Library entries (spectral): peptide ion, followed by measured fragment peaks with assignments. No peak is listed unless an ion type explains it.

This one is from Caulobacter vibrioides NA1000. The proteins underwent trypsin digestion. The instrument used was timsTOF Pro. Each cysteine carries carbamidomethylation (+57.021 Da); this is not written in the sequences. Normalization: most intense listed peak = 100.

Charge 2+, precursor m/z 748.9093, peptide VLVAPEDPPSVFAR
213.158 6.70% b2 / 312.225 13.55% b3 / 342.129 1.35% int. PED / 355.269 3.96% a4 / 383.264 8.54% b4 / 387.216 1.53% y7++ / 393.223 2.64% y3 / 480.315 1.05% b5 / 593.297 14.15% y11++ / 609.357 3.07% b6
642.830 2.08% y12++ / 676.386 1.49% y6 / 699.379 1.07% y13++ / 773.429 29.32% y7 / 888.460 7.15% y8 / 999.498 1.61% y9-H2O / 1017.516 2.30% y9 / 1114.550 100.00% y10 / 1185.593 2.58% y11 / 1284.653 2.50% y12
Chance of being right: 0.99

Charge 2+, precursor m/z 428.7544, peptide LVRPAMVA
369.258 16.87% b3 / 456.235 2.49% int. RPAM / 466.315 1.69% b4 / 509.353 16.44% a5 / 537.347 39.94% b5 / 640.391 59.91% a6 / 644.353 5.10% y6 / 651.362 1.38% b6-NH3 / 668.389 100.00% b6 / 743.425 3.10% y7
767.461 11.07% b7
Chance of being right: 0.99

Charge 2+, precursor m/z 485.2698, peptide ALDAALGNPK
229.118 1.37% int. LD / 244.163 9.70% y2 / 258.108 3.28% int. DAA / 300.153 8.15% b3 / 313.186 2.45% int. AALG / 356.192 1.30% int. ALGN / 358.205 4.70% y3 / 371.189 5.92% b4 / 398.197 1.48% y4-NH3 / 415.228 27.47% y4
442.229 3.75% b5 / 449.747 1.08% y9++ / 511.291 2.41% y5-NH3 / 528.312 32.08% y5 / 599.349 37.92% y6 / 670.387 35.86% y7 / 767.396 3.16% y8-H2O / 785.414 100.00% y8 / 898.499 2.98% y9
Chance of being right: 0.99

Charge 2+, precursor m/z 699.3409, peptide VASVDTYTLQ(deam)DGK
215.137 8.22% int. TL / 240.132 9.81% b3-H2O / 258.145 9.89% b3 / 319.156 4.03% y3 / 339.207 7.76% b4-H2O / 357.209 13.01% b4 / 403.178 12.87% int. SVDT / 448.210 8.22% y4 / 472.233 6.77% b5 / 555.286 4.26% b6-H2O
561.286 18.26% y5 / 605.276 7.61% y11-H2O++ / 614.284 4.79% y11++ / 644.329 6.47% y6-H2O / 662.329 11.57% y6 / 736.346 4.19% b7 / 807.390 3.81% y7-H2O / 825.402 38.21% y7 / 926.447 39.50% y8 / 1041.472 100.00% y9
1140.535 17.50% y10 / 1209.552 4.03% y11-H2O / 1227.579 29.84% y11 / 1298.603 7.00% y12 / 1397.666 17.20% prec
Chance of being right: 0.98

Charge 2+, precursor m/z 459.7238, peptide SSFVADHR
299.155 4.87% y5++ / 304.124 16.17% b3-H2O / 312.174 59.47% y2 / 322.141 3.19% b3 / 427.202 22.05% y3 / 481.217 5.22% y4-NH3 / 498.240 100.00% y4 / 580.289 5.35% y5-NH3 / 597.309 92.68% y5 / 726.357 5.26% y6-H2O
744.379 58.74% y6 / 813.396 3.84% y7-H2O / 831.410 7.42% y7
Chance of being right: 0.99